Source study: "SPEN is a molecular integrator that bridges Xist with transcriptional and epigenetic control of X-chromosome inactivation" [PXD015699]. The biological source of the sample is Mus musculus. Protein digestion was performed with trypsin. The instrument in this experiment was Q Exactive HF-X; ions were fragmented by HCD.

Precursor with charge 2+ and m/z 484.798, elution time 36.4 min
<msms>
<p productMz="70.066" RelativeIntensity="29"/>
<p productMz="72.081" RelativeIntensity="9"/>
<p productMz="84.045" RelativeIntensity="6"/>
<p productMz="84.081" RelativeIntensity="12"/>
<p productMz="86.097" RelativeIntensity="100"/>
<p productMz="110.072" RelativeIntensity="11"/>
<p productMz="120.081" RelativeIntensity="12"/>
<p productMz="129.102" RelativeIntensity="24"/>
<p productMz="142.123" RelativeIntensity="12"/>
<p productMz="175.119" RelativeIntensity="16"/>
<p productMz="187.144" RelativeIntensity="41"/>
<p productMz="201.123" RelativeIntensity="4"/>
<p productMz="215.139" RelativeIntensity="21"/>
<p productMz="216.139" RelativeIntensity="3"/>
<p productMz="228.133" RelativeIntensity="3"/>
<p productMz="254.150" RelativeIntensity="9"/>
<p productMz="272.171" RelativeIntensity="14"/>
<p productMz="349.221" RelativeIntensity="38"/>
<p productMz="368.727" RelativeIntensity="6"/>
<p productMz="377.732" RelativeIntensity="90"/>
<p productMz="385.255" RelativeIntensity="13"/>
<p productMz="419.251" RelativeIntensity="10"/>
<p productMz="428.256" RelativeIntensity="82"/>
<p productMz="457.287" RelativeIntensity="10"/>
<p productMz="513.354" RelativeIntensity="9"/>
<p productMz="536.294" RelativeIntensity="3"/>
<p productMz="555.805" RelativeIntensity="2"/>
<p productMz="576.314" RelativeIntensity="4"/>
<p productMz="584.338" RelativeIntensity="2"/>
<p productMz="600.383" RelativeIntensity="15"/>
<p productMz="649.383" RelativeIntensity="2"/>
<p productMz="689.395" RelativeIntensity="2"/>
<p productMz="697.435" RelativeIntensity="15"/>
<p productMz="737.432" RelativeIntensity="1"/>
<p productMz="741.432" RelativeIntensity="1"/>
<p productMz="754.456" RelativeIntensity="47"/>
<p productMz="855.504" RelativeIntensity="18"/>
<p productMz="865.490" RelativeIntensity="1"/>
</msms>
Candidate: ITGPSKLPR (0.99)
Modifications: none
Explained intensity: 77%
Backbone bonds with an ion: 7 of 8
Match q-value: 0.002
From protein: Nuclear receptor corepressor 1 (Ncor1, Q60974)
Species: Mus musculus
Precursor neutral mass: 967.581 Da
Residues the ladder does not order: G3-P4
Fragment annotation:
m/z 70.066: immonium P
m/z 84.081: immonium K-NH3
m/z 86.097: immonium L/I
m/z 175.119: y1
m/z 187.144: a2
m/z 215.139: b2
m/z 254.150: b3-H2O
m/z 272.171: y2
m/z 368.727: y7-H2O++
m/z 377.732: y7++
m/z 385.255: y3
m/z 419.251: y8-H2O++
m/z 428.256: y8++
m/z 513.354: y4
m/z 584.338: b6
m/z 600.383: y5
m/z 737.432: y7-NH3
m/z 754.456: y7
m/z 855.504: y8